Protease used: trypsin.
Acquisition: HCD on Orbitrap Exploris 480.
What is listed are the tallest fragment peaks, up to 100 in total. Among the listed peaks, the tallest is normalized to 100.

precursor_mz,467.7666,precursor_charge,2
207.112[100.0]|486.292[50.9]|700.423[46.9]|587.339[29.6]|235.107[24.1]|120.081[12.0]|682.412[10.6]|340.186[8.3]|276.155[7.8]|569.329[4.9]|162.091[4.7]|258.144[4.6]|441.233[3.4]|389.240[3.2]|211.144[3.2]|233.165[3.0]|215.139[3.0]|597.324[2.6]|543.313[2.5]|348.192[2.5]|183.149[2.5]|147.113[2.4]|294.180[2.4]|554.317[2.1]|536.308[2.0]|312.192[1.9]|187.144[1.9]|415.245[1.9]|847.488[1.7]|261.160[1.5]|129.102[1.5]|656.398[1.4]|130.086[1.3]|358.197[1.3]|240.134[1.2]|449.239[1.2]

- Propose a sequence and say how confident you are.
  SFLTPLEK (99%)

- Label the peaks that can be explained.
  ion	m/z
F immonium	120.081
y1-H2O	129.102
y1-NH3	130.086
y1	147.113
PL-CO internal	183.149
LT-CO internal	187.144
a2	207.112
PL internal	211.144
LT internal	215.139
FL-CO internal	233.165
b2	235.107
y2-H2O	258.144
FL internal	261.160
y2	276.155
LTP-H2O internal	294.180
LTP internal	312.192
PLE internal	340.186
b3	348.192
y3	389.240
y7-H2O 2+	415.245
TPLE internal	441.233
b4	449.239
y4	486.292
y5-H2O	569.329
y5	587.339
y6-H2O	682.412
y6	700.423
y7	847.488

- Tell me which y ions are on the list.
  y1, y2, y3, y4, y5, y6 and y7.